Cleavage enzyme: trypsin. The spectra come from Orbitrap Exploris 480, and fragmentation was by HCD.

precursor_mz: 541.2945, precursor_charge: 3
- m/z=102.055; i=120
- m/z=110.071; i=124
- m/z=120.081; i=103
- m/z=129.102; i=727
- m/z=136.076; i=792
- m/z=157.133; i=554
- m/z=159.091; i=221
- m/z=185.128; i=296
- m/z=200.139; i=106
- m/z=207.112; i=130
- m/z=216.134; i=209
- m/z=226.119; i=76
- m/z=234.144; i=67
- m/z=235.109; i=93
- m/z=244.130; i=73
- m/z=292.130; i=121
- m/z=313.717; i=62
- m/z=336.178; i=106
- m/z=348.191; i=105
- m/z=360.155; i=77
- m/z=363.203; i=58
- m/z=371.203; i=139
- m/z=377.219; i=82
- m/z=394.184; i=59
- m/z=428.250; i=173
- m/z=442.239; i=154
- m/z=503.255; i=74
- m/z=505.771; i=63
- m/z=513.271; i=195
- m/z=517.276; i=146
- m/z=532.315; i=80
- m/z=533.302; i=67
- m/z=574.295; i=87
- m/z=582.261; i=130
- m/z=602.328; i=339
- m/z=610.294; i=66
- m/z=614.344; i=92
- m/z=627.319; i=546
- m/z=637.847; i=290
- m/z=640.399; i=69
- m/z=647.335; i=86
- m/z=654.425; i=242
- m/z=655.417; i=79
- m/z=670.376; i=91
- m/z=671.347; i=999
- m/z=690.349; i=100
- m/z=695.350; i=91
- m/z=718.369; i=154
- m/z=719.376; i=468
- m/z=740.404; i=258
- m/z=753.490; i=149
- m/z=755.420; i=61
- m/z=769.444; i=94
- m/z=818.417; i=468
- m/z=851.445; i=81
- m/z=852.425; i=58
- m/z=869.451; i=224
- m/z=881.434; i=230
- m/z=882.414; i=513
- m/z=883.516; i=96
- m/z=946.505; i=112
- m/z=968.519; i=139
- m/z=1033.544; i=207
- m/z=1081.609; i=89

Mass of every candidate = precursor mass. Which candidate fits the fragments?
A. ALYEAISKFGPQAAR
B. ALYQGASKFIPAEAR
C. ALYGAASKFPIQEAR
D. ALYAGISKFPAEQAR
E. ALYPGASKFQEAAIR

D. Ion matches (b and y): 4 for A, 4 for B, 5 for C, 13 for D and 4 for E.

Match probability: 0.99
What each peak is:
y6: 671.347
imm Y: 136.076
a2: 157.133
y13^2+: 719.376
y7: 818.417
y11^2+: 602.328
b2: 185.128
y12^2+: 637.847
int SK: 216.134
y9: 1033.544
y9^2+: 517.276
int YA-CO: 207.112
int YAG: 292.130
imm E: 102.055
y8: 946.505
y6^2+: 336.178
b3: 348.191
imm F: 120.081
int YA: 235.109
y5: 574.295
y4: 503.255
int SKF: 363.203
Likely co-fragmented peptide: LADKIIVELNAAHSK, 3+, precursor 541.31. Ions: y2 234.144, y3 371.203, b4 428.250, y4 442.239, y6 627.319, y7 740.404, b7 753.490, y8 869.451, y9 968.519